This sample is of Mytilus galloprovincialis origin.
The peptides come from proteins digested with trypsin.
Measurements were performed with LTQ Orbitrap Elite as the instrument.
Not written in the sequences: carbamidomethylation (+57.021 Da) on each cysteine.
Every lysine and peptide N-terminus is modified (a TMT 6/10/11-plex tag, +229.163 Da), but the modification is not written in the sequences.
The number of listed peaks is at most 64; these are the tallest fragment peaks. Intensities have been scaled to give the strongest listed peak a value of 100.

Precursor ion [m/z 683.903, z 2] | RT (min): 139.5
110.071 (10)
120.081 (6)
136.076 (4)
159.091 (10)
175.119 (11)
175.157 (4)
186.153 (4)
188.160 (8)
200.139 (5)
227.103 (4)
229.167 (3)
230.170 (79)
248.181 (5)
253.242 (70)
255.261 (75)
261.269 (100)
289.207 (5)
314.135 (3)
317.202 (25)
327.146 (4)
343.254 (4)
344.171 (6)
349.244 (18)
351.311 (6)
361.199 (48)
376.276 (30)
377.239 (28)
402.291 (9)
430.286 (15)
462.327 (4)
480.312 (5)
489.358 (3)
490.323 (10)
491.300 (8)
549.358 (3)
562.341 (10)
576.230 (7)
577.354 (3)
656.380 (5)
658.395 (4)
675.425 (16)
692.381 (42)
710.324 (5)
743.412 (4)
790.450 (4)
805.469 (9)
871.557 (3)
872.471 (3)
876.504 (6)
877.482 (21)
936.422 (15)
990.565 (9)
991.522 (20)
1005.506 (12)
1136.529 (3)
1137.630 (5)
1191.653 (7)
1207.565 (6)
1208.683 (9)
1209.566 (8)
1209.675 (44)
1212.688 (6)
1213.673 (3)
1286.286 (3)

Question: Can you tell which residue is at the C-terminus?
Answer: Lysine [K].

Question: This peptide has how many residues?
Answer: The peptide has 8 residues.

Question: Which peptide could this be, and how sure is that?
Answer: FISDLADK
Confidence: 0.99

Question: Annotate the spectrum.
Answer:
m/z 120.08: imm F
m/z 230.17: tag ion
m/z 349.24: a1
m/z 376.28: y1
m/z 377.24: b1
m/z 462.33: a2
m/z 490.32: b2
m/z 491.30: y2
m/z 549.36: a3
m/z 562.34: y3
m/z 577.35: b3
m/z 658.40: y4-17
m/z 675.43: y4
m/z 692.38: b4
m/z 790.45: y5
m/z 805.47: b5
m/z 876.50: b6
m/z 877.48: y6
m/z 990.57: y7
m/z 991.52: b7
Probably co-isolated: SIPESFDWR (2+), giving y1 175.12, y2 361.20, b2 430.29, b4 656.38, y5 710.32, b5 743.41, y7 936.42, b7 1005.51